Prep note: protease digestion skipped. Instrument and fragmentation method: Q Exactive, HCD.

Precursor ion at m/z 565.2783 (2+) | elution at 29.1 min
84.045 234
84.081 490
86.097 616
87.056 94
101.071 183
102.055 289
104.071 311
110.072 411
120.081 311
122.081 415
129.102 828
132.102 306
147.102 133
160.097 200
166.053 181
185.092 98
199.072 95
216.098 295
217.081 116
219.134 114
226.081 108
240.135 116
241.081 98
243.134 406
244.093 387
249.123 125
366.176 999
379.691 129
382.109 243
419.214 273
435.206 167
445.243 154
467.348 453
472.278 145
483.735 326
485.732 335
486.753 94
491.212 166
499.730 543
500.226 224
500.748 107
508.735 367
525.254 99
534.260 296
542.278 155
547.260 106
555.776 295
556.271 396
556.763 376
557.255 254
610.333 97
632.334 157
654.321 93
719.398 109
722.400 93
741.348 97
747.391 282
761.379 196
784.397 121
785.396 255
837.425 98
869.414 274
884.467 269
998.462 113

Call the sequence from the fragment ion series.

Precursor: m/z 565.2783; charge: 2+; neutral mass: 1128.542 Da.

y fragments, read from the C-terminus, starting with one water and one proton (19.018):
y1 132.102: +113.084 = L/I
y? 632.334: +500.232 = an unassigned stretch
y? 761.379: +129.045 = E
Going from the last y ion to the whole peptide (MH+): 368.17 = an unassigned stretch

Starting from a proton (1.007), the b series reads from the N-terminus:
b2 241.081: +240.074 = a mass that would fit C + H
b? 654.321: +413.240 = an unassigned stretch
b? 741.348: +87.027 = S
b? 869.414: +128.066 = Q
b? 998.462: +129.048 = E
Taking water and the last b ion from MH+ leaves 113.08 = L/I

Across the two ladders, b 241.081 to the complement of y 761.379: 128.10 = K
Across the two ladders, b 654.321 to the complement of y 632.334: 156.10 = R

Putting the steps together: <gap 240.074>KERSQEL. This is not a full sequence. Leu and Ile weigh the same, so both are written L.

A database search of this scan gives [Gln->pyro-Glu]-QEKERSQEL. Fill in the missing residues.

240.074: [Gln->pyro-Glu]-QE, 240.075 by calculation
Calculated mass 1128.541 Da; observed 1128.542 Da.

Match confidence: 99%
Ion assignments:
* 84.045 = a1
* 84.081 = Imm-K-NH3
* 86.097 = Imm-L/I
* 101.071 = Imm-Q
* 102.055 = Imm-E
* 132.102 = y1
* 241.081 = b2
* 243.134 = y2-H2O
* 435.206 = b7 2+
* 445.243 = y7 2+
* 491.212 = b8-NH3 2+
* 499.730 = b8 2+
* 500.748 = y8-H2O 2+
* 556.271 = parent-H2O 2+
* 556.763 = parent-NH3 2+
* 632.334 = y5
* 654.321 = b5
* 741.348 = b6
* 761.379 = y6
* 869.414 = b7
* 998.462 = b8